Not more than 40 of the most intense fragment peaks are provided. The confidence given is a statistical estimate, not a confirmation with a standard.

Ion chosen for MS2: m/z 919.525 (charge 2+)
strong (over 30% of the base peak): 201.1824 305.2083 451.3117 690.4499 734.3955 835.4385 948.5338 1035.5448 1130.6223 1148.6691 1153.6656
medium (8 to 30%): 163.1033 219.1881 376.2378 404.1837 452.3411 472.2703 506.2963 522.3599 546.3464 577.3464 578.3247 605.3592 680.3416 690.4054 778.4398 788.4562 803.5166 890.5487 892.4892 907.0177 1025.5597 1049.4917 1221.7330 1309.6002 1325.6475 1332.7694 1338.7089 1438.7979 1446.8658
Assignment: [iTRAQ8plex]-SNVETLSIPAAK[iTRAQ8plex]
ID confidence: 0.99
Lower-ranked matches: none found
Molecular formula: C67[13C]14H140N20[15N]2O25
Theoretical neutral mass: 1837.0770 Da
Share of listed intensity explained: 54%
Order taken from the database: P9-A10
Matched peaks:
451.31 y(1)
506.30 b(2)
522.36 y(2)
605.36 b(3)
690.45 y(4)
734.40 b(4)
803.52 y(5)
835.44 b(5)
890.55 y(6)
948.53 b(6)
1035.54 b(7)
1130.62 b(8)-H2O
1148.67 b(8)
1446.87 y(11)

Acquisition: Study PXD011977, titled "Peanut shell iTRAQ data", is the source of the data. This one is from Arachis hypogaea. Conditions of this sample: run type: fraction series; material: shell; extract: high-pH reversed-phase peptide fraction; itraq channels: mixed treatment conditions. The digestion used trypsin. Measured on TripleTOF 5600.